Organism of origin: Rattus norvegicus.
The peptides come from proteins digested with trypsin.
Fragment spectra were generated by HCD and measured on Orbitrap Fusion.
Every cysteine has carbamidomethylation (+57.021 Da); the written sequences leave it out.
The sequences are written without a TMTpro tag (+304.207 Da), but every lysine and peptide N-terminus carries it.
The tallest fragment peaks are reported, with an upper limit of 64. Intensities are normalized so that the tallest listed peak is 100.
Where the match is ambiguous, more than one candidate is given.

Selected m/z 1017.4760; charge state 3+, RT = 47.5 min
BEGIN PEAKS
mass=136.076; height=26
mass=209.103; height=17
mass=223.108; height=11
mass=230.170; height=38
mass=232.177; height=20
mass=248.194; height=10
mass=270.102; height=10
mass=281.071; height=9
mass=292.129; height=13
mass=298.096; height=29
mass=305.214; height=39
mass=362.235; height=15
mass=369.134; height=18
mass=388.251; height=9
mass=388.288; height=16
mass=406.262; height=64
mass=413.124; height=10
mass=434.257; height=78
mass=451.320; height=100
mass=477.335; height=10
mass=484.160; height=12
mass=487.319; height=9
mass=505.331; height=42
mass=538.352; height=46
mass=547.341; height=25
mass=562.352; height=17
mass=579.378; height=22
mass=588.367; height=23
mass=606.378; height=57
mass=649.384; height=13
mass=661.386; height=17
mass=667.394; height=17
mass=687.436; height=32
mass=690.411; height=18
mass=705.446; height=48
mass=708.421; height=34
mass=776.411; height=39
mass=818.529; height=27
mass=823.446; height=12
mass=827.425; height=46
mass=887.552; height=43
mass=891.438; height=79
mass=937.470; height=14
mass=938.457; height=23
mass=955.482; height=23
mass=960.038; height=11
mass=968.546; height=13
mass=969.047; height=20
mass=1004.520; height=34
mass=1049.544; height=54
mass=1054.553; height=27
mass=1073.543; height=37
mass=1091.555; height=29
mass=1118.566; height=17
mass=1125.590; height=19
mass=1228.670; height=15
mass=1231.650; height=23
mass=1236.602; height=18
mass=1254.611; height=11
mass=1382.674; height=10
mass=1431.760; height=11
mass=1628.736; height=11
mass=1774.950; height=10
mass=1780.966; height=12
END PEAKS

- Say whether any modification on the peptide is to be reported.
  No, none to report.

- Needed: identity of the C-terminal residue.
  K (lysine).

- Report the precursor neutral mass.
  3049.406 Da, found by subtracting 1.00728 from the m/z and multiplying the difference by 3.

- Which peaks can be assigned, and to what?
  451.320	y1 +K
538.352	y2 +S
667.394	y3 +E
827.425	y4 +C
955.482	y5 +Q
1054.553	y6 +V
1125.590	y7 +A
434.257	b1 +E
547.341	b2 +I
661.386	b3 +N
776.411	b4 +D
891.438	b5 +D
1004.520	b6 +L
1091.555	b7 +S
1254.611	b8 +Y
1382.674	b9 +Q
1628.736	b11 +MD
649.384	y3-H2O
937.470	y5-H2O
938.457	y5-NH3
1073.543	b7-H2O
1236.602	b8-H2O
406.262	a1
209.103	internal HA
270.102	internal CH-CO
292.129	internal YQ
298.096	internal CH
369.134	internal CHA
413.124	internal DCH
484.160	internal DCHA
136.076	imm. Y
305.214	cleaved tag

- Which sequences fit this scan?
  * EINDDLSYQMDCHAVQCESK: 99%

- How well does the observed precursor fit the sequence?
  Calculated m/z: 1017.4765; error: -0.5 ppm.

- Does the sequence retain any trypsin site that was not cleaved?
  There are none.

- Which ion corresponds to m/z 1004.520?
  m/z 1004.520 is due to b6, that is, the first 6 residues (EINDDL), charge 1+.

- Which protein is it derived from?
  PTB-containing, cubilin and LRP1-interacting protein (Pid1, Q7TPA0), residues 181 to 200; it is shared, with other genes numbering 1.